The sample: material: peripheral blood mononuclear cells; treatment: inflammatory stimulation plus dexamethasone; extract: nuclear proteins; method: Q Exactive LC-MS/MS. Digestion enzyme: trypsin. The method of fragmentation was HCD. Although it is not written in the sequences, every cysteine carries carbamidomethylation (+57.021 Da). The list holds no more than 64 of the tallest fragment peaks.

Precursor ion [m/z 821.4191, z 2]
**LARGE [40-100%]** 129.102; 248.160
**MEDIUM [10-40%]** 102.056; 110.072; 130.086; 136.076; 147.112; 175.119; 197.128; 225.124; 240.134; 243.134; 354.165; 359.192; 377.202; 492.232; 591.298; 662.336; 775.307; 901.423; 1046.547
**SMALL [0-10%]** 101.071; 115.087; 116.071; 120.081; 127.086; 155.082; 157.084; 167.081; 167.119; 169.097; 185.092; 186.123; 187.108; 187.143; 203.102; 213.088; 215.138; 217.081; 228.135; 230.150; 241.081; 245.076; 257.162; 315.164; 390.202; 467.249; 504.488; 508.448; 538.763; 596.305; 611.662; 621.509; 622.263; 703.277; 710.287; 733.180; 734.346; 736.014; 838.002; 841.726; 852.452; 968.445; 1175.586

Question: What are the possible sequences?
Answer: (pyro)-QLELEKQQAVDETK, 0.99

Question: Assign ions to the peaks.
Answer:
101.071,imm. Q
102.056,imm. E
129.102,y1-H2O+
130.086,y1-NH3+
147.112,y1+
197.128,a2+
215.138,internal-LE-CO
217.081,internal-DE-CO
225.124,b2+
230.150,y2-H2O+
243.134,internal-LE
245.076,internal-DE
248.160,y2+
257.162,internal-KQ
354.165,b3+
359.192,y3-H2O+
377.202,y3+
467.249,b4+
492.232,y4+
591.298,y5+
662.336,y6+
852.452,b7+
901.423,y8-NH3+
1046.547,y9+
1175.586,y10+

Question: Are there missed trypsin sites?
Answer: 1 left uncut: after K6.

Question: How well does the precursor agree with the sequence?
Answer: The calculated m/z is 821.4201, so the error is -1.3 ppm.

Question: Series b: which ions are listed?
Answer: b2, b3, b4 and b7.